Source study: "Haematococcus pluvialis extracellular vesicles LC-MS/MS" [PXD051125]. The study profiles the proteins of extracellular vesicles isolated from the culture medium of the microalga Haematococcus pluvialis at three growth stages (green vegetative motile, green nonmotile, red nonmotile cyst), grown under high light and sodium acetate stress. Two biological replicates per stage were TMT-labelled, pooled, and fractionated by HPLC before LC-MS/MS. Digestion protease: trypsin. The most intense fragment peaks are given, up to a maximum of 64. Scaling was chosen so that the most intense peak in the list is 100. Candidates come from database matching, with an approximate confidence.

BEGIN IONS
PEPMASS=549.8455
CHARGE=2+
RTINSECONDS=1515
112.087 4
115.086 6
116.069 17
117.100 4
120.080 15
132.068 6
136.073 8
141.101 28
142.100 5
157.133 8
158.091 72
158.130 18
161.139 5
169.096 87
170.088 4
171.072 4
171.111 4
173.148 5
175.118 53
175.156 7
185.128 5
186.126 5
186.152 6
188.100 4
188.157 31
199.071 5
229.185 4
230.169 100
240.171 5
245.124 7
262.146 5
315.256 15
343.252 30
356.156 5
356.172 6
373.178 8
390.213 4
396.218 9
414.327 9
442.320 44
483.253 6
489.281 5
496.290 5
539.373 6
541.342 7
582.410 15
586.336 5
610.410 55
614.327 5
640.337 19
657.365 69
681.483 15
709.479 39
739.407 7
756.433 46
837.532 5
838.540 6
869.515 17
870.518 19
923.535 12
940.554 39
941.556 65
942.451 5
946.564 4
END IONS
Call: [TMT6plex]-IVPAVQSR (high, 99%)
Modified residues: a TMT 6/10/11-plex tag on the N-terminus; Chemical formula: C46[13C]4H88N13[15N]O13; Mass error: +0.4 ppm; Measured neutral mass: 1097.676 Da; Residues whose order the peaks leave open: none
Ions assigned: 112.09 = Imm-R-17, 141.10 = internal PA-28, 158.09 = y1-17, 169.10 = internal PA, 171.11 = internal AV, 175.12 = y1, 230.17 = intact tag, 245.12 = y2-17, 315.26 = a1, 343.25 = b1, 373.18 = y3-17, 414.33 = a2, 442.32 = b2, 483.25 = internal PAVQS, 489.28 = y4, 539.37 = b3, 610.41 = b4, 640.34 = y6-17, 657.37 = y6, 681.48 = a5, 709.48 = b5, 739.41 = y7-17, 756.43 = y7, 837.53 = b6